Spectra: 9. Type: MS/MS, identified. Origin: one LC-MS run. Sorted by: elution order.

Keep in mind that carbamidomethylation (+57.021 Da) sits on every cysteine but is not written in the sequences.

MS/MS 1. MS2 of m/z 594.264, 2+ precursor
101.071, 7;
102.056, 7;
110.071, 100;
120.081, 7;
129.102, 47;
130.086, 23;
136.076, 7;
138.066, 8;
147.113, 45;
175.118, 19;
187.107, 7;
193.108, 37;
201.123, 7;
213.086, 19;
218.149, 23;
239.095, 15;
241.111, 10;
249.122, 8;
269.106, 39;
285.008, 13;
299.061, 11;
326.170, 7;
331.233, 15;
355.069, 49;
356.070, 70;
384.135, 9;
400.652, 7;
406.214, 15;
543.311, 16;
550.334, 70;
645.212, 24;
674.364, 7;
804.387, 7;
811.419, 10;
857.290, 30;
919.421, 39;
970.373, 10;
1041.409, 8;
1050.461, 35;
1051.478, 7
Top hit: HMDTCPDLAK
Match confidence: confident, 99%
Mods: only the fixed ones | Share of listed intensity explained: 57% | Protein match: cyclin-dependent kinase (AXG93_1027s1100, A0A176W1S0) | Precursor neutral mass: 1186.513 Da
Peak annotations: 110.071 imm H, 129.102 y1-18, 147.113 y1, 919.421 y8, 269.106 b2, 1050.461 y9, 857.290 b7, 645.212 b5, 218.149 y2, 130.086 y1-17, 213.086 internal PD, 543.311 y5, 331.233 y3, 241.111 a2, 970.373 b8, 384.135 b3, 1041.409 b9, 804.387 y7, 201.123 y2-17, 326.170 internal PDL

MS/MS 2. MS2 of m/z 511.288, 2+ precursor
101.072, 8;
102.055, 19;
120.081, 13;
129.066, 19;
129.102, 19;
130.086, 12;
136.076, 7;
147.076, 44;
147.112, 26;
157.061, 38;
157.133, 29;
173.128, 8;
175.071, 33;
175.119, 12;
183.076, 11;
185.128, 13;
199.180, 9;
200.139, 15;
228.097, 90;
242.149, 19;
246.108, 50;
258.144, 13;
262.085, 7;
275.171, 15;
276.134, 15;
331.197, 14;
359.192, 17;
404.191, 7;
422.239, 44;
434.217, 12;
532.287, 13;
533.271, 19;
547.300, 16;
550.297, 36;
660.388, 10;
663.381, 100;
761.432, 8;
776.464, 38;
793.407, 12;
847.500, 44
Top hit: SSAIIQFQK
Match confidence: confident, 99%
Mods: none | Share of listed intensity explained: 82% | Precursor neutral mass: 1020.561 Da
Peak annotations: 663.381 y5, 228.097 b3-18, 246.108 b3, 422.239 y3, 147.076 a2, 847.500 y7, 776.464 y6, 157.061 b2-18, 550.297 y4, 175.071 b2, 157.133 internal AI-28, 147.112 y1, 242.149 internal IQ, 129.102 y1-18, 533.271 y4-17, 359.192 b4, 275.171 y2, 276.134 internal QF, 331.197 a4, 258.144 y2-17, 532.287 y4-18, 120.081 imm F, 185.128 internal AI, 130.086 y1-17, 101.072 imm Q, 404.191 internal QFQ

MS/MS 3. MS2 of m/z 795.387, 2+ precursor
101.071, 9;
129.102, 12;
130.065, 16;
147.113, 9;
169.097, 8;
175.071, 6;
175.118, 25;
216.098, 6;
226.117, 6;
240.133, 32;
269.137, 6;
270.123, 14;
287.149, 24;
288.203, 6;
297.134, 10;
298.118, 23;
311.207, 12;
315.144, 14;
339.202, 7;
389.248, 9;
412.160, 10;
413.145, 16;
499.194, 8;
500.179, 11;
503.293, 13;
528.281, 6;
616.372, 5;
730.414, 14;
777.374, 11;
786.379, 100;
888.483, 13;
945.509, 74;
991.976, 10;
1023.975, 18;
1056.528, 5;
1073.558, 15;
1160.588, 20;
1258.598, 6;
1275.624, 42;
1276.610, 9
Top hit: QWDSQGGTNLNTLR
Match confidence: confident, 99%
Mods: none | Share of listed intensity explained: 73% | Protein match: Autophagy-related protein 16 domain-containing protein (AXG93_4201s1020, A0A176WBJ5) | Precursor neutral mass: 1588.759 Da
Peak annotations: 786.379 precursor-18^2+, 945.509 y9, 1275.624 y12, 175.118 y1, 287.149 a2, 298.118 b2-17, 1160.588 y11, 413.145 b3-17, 1073.558 y10, 730.414 y6, 315.144 b2, 888.483 y8, 503.293 y4, 500.179 b4-17, 412.160 b3-18, 297.134 b2-18, 389.248 y3, 101.071 a1, 499.194 b4-18, 528.281 y10-18^2+, 288.203 y2, 216.098 internal SQ, 1258.598 y12-17, 1056.528 y10-17, 616.372 y5

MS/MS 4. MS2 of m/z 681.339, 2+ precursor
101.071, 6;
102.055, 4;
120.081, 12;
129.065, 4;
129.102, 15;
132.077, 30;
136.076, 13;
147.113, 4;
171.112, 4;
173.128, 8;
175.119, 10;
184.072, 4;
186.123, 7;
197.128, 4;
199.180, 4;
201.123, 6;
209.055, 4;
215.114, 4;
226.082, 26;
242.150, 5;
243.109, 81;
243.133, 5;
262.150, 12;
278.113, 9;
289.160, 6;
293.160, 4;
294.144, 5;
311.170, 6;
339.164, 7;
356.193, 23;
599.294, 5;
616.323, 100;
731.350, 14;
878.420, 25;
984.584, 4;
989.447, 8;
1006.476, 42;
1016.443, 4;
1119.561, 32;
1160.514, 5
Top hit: NQIQFDPMVNR
Match confidence: confident, 99%
Mods: none | Share of listed intensity explained: 71% | Protein match: Small ribosomal subunit protein uS3m (RPS3, P26865) | Precursor neutral mass: 1360.663 Da
Peak annotations: 616.323 y5, 243.109 b2, 1006.476 y8, 1119.561 y9, 226.082 b2-17, 878.420 y7, 356.193 b3, 731.350 y6, 120.081 imm F, 175.119 y1, 989.447 y8-17, 339.164 b3-17, 101.071 imm Q, 289.160 y2, 242.150 internal QI, 599.294 y5-17, 215.114 a2

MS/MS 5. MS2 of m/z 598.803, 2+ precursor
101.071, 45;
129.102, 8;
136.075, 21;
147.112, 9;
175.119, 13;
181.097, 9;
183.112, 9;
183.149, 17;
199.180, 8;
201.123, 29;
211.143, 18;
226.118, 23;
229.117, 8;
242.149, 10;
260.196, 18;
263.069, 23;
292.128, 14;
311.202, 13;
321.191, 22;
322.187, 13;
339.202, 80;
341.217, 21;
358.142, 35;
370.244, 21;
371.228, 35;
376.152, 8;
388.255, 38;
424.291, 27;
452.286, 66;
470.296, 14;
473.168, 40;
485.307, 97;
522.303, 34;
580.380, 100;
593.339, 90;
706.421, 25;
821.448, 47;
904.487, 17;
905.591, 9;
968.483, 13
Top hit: EVM(+15.99)DIASIFR
Match confidence: confident, 99%
Mods: oxidation on M3 | Share of listed intensity explained: 33% | Precursor neutral mass: 1195.591 Da
Peak annotations: 593.339 y5, 821.448 y7, 473.168 b4-18, 358.142 b3-18, 522.303 y4, 201.123 a2, 706.421 y6, 904.487 y8-64, 968.483 y8, 175.119 y1, 322.187 y2, 376.152 b3, 229.117 b2

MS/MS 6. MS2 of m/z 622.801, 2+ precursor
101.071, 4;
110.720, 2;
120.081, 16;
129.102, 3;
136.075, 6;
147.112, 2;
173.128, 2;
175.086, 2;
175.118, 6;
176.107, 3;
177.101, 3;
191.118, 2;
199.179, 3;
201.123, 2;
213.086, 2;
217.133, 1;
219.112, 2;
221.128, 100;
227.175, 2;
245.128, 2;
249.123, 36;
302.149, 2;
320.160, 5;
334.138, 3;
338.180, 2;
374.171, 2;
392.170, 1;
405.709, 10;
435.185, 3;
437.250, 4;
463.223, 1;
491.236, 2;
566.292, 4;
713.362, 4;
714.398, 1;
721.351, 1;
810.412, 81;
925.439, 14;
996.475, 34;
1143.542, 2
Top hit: TFADPFEVYR
Match confidence: confident, 99%
Mods: none | Share of listed intensity explained: 91% | Protein match: anthranilate synthase (AXG93_3337s1100, A0A176W3N5) | Precursor neutral mass: 1243.587 Da
Peak annotations: 221.128 a2, 810.412 y6, 249.123 b2, 996.475 y8, 120.081 imm F, 925.439 y7, 405.709 y6^2+, 136.075 imm Y, 175.118 y1, 320.160 b3, 713.362 y5, 437.250 y3, 566.292 y4, 334.138 internal FAD, 435.185 b4, 219.112 internal FA, 213.086 internal DP, 374.171 internal PFE, 191.118 internal FA-28, 338.180 y2, 302.149 b3-18, 245.128 internal PF, 1143.542 y9, 463.223 y7^2+, 217.133 internal PF-28

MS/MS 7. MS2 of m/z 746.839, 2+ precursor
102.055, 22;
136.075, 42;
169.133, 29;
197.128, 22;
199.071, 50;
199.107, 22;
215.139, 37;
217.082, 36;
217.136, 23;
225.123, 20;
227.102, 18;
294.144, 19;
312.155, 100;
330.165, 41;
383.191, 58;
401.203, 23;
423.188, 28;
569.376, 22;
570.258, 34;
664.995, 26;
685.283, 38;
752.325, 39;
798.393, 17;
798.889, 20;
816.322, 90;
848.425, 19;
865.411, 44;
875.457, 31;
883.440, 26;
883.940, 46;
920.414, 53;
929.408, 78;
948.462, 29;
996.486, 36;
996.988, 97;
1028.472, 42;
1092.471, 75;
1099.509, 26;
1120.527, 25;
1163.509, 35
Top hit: ESLAYIMDFM(+15.99)EK
Match confidence: confident, 99%
Mods: oxidation on M10 | Share of listed intensity explained: 59% | Precursor neutral mass: 1491.663 Da
Peak annotations: 312.155 b3-18, 816.322 y6, 929.408 y7, 1092.471 y8, 383.191 b4-18, 199.071 b2-18, 865.411 y7-64, 136.075 imm Y, 1028.472 y8-64, 330.165 b3, 752.325 y6-64, 685.283 y5, 217.082 b2, 1163.509 y9, 570.258 y4, 423.188 y3, 1099.509 y9-64, 401.203 b4, 102.055 a1

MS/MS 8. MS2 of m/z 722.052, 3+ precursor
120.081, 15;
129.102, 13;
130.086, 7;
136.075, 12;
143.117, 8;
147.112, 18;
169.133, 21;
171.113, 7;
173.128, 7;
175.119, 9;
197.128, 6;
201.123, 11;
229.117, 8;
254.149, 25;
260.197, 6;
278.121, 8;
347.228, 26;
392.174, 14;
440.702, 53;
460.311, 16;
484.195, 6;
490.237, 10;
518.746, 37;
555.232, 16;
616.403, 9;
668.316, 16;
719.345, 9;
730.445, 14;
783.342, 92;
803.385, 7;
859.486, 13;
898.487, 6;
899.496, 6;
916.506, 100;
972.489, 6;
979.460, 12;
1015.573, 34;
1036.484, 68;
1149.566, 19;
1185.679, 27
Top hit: HGAM(+15.99)AALDPVGLVGENGVISLK
Match confidence: confident, 99%
Mods: oxidation on M4 | Share of listed intensity explained: 94% | Precursor neutral mass: 2163.134 Da
Peak annotations: 916.506 y9, 783.342 b8, 1036.484 b11, 440.702 b9^2+, 518.746 b11^2+, 1015.573 y10, 1185.679 y12, 347.228 y3, 254.149 internal PVG, 169.133 internal PV-28, 1149.566 b12, 147.112 y1, 460.311 y4, 555.232 b6, 668.316 b7, 392.174 b8^2+, 730.445 y7, 859.486 y8, 129.102 y1-18, 979.460 b10, 201.123 internal IS, 490.237 b10^2+, 719.345 b8-64, 616.403 y6, 278.121 b6^2+, 229.117 internal LD, 143.117 internal GL-28, 130.086 y1-17, 803.385 b17^2+, 173.128 internal IS-28, 171.113 internal GL, 972.489 b11-64, 260.197 y2, 197.128 internal PV, 484.195 b5

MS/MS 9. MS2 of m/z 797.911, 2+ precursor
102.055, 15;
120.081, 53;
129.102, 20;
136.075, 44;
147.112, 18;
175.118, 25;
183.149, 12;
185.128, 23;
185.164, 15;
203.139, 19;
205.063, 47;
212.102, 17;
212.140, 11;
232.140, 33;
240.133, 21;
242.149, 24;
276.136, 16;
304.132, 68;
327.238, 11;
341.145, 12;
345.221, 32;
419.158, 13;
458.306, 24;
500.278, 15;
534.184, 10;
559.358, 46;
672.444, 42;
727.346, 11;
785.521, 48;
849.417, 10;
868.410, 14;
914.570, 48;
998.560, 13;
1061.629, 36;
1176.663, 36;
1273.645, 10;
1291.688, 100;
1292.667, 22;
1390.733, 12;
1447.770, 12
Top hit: M(+15.99)GVDDFELLTIIGR
Match confidence: confident, 99%
Mods: oxidation on M1 | Share of listed intensity explained: 70% | Precursor neutral mass: 1593.807 Da
Peak annotations: 1291.688 y11, 304.132 b3, 120.081 imm F, 914.570 y8, 785.521 y7, 205.063 b2, 559.358 y5, 672.444 y6, 1176.663 y10, 1061.629 y9, 232.140 y2, 345.221 y3, 175.118 y1, 458.306 y4, 240.133 b3-64, 276.136 a3, 102.055 imm E, 419.158 b4, 1447.770 y13, 1390.733 y12, 534.184 b5

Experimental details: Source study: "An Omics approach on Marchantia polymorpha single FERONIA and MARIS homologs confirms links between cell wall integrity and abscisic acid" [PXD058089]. Sample species: Marchantia polymorpha. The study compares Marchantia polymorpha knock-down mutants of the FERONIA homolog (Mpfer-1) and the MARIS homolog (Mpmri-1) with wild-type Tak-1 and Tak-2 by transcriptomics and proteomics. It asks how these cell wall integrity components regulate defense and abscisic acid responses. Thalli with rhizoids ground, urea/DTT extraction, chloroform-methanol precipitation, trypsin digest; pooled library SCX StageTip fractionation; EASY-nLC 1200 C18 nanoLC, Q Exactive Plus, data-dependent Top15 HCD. Recorded for this sample: run type: fraction series; material: thallus with rhizoids; pooled conditions: Tak-1, Tak-2, Mpfer-1, Mpmri-1; extract: strong cation exchange fractionation; fraction: SCX fraction 7. Peptides were produced with trypsin as the protease. Spectra were recorded on Q Exactive Plus using HCD fragmentation.